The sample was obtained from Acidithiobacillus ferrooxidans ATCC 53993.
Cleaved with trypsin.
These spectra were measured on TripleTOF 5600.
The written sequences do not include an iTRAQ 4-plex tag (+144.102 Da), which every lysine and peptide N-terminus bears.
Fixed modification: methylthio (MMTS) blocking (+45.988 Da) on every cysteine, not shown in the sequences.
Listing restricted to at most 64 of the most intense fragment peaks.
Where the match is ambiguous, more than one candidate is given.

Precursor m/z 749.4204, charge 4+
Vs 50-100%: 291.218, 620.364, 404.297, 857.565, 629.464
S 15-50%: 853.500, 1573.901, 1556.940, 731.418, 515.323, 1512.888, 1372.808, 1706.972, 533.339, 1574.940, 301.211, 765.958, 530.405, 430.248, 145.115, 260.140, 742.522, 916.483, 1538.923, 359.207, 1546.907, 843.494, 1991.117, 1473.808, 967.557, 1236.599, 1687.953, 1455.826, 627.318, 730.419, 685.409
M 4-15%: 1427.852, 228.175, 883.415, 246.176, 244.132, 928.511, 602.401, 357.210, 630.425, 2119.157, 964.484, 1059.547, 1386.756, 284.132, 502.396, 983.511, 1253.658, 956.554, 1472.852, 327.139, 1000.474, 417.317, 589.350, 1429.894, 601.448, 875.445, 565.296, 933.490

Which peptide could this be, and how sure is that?
1. KIVIDKENTTMIDGAGQQSEIK	almost certain, 99%

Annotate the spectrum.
[(291.218, "y(1)+"), (620.364, "y(4)+"), (404.297, "y(2)+"), (857.565, "b(5)+"), (629.464, "b(3)+"), (853.500, "b(11)++"), (1556.940, "b(10)-H2O+"), (731.418, "y(5)-NH3+"), (515.323, "y(3)-H2O+"), (533.339, "y(3)+"), (1574.940, "b(10)+"), (916.483, "y(7)-NH3+"), (1991.117, "b(14)+"), (967.557, "b(13)++"), (1687.953, "b(11)-H2O+"), (730.419, "y(5)-H2O+"), (2119.157, "b(16)+"), (502.396, "a(2)+")]

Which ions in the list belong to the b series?
b3, b5, b10, b11, b13, b14 and b16.

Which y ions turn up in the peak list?
y1, y2, y3 and y4.

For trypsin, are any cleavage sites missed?
Missed after K1 and K6; count 2.